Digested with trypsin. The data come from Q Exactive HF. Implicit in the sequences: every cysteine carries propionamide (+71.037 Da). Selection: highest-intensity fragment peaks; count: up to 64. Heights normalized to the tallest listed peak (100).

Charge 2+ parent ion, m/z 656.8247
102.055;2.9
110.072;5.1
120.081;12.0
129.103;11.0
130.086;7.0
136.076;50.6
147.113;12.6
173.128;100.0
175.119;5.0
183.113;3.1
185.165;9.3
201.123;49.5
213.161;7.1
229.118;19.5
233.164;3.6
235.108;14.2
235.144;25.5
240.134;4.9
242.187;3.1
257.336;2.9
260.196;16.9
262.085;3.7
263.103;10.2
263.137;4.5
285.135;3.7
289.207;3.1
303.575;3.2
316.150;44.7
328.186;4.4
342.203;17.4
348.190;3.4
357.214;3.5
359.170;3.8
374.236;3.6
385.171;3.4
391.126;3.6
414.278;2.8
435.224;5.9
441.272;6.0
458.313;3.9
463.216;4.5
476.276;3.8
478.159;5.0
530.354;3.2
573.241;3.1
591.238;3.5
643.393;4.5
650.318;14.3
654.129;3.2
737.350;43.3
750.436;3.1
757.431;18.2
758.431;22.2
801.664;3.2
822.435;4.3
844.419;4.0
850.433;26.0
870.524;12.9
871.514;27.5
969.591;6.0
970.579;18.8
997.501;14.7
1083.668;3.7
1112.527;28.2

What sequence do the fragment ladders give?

The precursor m/z of 656.8247 at charge 2+ translates to a neutral mass of 1311.635 Da.

Reading the y ions from the C-terminus, with water plus a proton (19.018) as the start:
y1 147.113: +128.095 = K
y2 260.196: +113.083 = L/I
y4 476.276: +216.080 = a gap (could be D + T, or E + S, in either order)
y5 650.318: +174.042 = C(+71.04)
y6 737.350: +87.032 = S
y7 850.433: +113.083 = L/I
y8 997.501: +147.068 = F
y9 1112.527: +115.026 = D
Beyond the last y ion, up to the whole peptide (MH+): 200.12 = a gap (could be L/I + S, or T + V, in either order)

b ladder as read from the N-terminus, with a proton (1.007) as the base:
b2 201.123: +200.116 = a gap (could be L/I + S, or T + V, in either order)
b3 316.150: +115.027 = D
b4 463.216: +147.066 = F

Putting the steps together: [200.116]DFLSC[216.080]LK. This is not a full sequence. L stands for leucine or isoleucine, which have the same mass.

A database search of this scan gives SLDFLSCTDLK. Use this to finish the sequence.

200.116 = SL (calculated 200.116)
216.080 = TD (calculated 216.075)
Calculated mass 1311.638 Da; observed 1311.635 Da.

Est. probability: 99%
Fragment ions: imm(F) at 120.08, y1-18 at 129.10, y1-17 at 130.09, y1 at 147.11, a2 at 173.13, b2-18 at 183.11, b2 at 201.12, internal DF-28 at 235.11, y2-18 at 242.19, y2 at 260.20, internal SC at 262.09, internal DF at 263.10, b3 at 316.15, internal FLS at 348.19, y3-18 at 357.21, internal CTD at 391.13, a4 at 435.22, b4 at 463.22, y4 at 476.28, internal SCTD at 478.16, y5 at 650.32, y6 at 737.35, y7 at 850.43, y8 at 997.50, y9 at 1112.53
Another precursor seems to contribute: IDIVINNAGILR, charge 2, m/z 655.89; its peaks: y1 at 175.12, b2 at 229.12, b3 at 342.20, b4 at 441.27, y6 at 643.39, y7 at 757.43